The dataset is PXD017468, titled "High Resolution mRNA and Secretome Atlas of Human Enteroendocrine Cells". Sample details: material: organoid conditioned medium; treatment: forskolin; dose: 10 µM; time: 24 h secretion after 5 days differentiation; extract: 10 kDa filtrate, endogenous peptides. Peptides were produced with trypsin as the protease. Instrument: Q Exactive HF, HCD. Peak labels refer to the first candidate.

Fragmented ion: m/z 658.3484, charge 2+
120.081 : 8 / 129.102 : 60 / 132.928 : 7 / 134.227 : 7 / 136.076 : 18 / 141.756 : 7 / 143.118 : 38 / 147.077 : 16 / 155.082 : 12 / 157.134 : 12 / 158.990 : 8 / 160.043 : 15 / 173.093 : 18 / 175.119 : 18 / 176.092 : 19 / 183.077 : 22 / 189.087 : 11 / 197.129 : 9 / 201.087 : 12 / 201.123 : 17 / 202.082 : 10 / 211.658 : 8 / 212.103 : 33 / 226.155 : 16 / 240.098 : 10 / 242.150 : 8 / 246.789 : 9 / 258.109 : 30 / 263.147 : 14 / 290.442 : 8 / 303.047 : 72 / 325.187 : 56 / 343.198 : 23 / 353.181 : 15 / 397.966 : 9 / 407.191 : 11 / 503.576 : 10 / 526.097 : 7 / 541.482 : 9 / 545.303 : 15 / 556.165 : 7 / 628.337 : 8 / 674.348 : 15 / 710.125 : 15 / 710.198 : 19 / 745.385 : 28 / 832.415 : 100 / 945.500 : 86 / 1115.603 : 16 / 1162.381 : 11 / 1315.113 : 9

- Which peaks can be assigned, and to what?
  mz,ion
175.119,y1
545.303,y4
674.348,y5
745.385,y6
832.415,y7
945.500,y8
1115.603,y10
201.087,b2
258.109,b3
183.077,b2-H2O
240.098,b3-H2O
353.181,b4-H2O
173.093,a2
242.150,internal AGI

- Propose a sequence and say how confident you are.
  EAGILSAEELQR
Estimated probability: 99%

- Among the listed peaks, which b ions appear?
  b2 and b3.

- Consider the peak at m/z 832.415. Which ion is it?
  At m/z 832.415: y7, corresponding to the last 7 residues (SAEELQR), charge 1+.

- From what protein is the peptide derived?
  Plectin (PLEC, Q15149), residues 2797 to 2808.

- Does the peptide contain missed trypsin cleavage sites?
  None were missed.